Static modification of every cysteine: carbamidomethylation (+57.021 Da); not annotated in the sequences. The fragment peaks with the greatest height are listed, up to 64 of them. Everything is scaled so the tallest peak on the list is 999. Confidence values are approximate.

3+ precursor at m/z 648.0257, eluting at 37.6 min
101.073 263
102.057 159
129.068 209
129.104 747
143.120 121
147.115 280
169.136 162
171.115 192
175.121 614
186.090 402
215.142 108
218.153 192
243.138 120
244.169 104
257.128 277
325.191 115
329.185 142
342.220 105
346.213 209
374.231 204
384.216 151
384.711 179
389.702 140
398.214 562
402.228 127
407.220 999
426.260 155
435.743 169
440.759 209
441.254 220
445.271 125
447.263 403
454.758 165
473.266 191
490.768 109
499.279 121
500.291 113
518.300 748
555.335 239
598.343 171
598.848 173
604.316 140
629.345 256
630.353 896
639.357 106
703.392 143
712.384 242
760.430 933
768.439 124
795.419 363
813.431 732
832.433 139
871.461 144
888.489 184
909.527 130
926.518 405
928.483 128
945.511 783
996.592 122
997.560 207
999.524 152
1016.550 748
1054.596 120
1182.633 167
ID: KVNQQNTLAGQLEATQAK [99%]
Mods: none | Chemical formula: C81H140N26O29 | Theoretical neutral mass: 1941.0280 Da | Error: +14.1 ppm | Bond coverage: 13 of 17 | Source protein: NlpC/P60 family protein (RAK27_06755, A0AAW9JUT5) | Residues: 171-188 | Protein's organism: Carnobacterium maltaromaticum | Neutral mass: 1941.055 Da
Interpreted peaks: 101.073 [Imm-Q], 102.057 [Imm-E], 129.068 [int(AG)], 129.104 [y1-H2O], 147.115 [y1], 186.090 [int(GQ)], 215.142 [int(TL)], 218.153 [y2], 243.138 [int(LE)], 257.128 [int(QQ)], 325.191 [b3-NH3], 329.185 [y3-NH3], 342.220 [b3], 346.213 [y3], 398.214 [b7-H2O++], 407.220 [b7++], 435.743 [y8-H2O++], 447.263 [y4], 454.758 [b8-H2O++], 490.768 [b9-NH3++], 499.279 [b9++], 500.291 [y5-H2O], 518.300 [y5], 598.343 [b5], 639.357 [b12-H2O++], 712.384 [b6], 760.430 [y7], 795.419 [b7-H2O], 813.431 [b7], 871.461 [y8-NH3], 888.489 [y8], 926.518 [b8], 928.483 [y9-NH3], 945.511 [y9], 997.560 [b9], 999.524 [y10-NH3], 1016.550 [y10], 1182.633 [b11]

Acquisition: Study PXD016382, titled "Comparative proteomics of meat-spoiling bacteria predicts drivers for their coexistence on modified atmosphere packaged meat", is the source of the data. Proteolysis: trypsin. Fragment spectra were generated by HCD and measured on Q Exactive HF-X.